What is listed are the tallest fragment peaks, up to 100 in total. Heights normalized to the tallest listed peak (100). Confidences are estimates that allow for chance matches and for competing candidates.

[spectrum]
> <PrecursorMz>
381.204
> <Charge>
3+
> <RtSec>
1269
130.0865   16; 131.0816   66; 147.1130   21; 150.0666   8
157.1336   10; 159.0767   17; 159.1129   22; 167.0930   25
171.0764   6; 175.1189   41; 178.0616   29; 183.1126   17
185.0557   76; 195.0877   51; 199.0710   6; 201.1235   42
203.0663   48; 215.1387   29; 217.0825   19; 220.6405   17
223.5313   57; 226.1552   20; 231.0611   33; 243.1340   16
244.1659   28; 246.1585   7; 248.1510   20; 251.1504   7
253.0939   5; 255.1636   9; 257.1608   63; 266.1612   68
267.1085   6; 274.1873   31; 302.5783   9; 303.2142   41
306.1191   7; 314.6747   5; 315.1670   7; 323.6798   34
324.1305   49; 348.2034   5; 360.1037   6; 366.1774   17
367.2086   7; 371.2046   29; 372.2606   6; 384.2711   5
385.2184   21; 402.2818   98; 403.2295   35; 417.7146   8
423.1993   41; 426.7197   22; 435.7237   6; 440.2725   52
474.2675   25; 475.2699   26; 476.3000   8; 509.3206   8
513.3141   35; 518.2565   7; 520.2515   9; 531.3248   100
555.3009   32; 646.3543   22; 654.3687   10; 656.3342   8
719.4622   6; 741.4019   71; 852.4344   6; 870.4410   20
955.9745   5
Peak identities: 131.0816 is a2+, 159.0767 is b2+, 175.1189 is y1+, 220.6405 is y3++, 244.1659 is a3+, 303.2142 is y2+, 371.2046 is y6++, 426.7197 is y7-H2O++, 435.7237 is y7++, 440.2725 is y3+, 555.3009 is y4+, 654.3687 is y5+, 741.4019 is y6+, 852.4344 is y7-H2O+, 870.4410 is y7+
Best match: SALESVDHKR (99%)
Molecular formula: C47H80N16O17; Calculated monoisotopic mass: 1140.5887 Da; Intensity explained: 25%; Bonds covered: 8 of 9; Residues whose order the peaks leave open: S1-A2

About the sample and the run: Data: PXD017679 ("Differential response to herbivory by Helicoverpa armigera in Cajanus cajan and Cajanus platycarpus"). The sample under study is from Cajanus cajan. Digestion of the proteins employed trypsin. What were the spectra measured on? Q Exactive HF.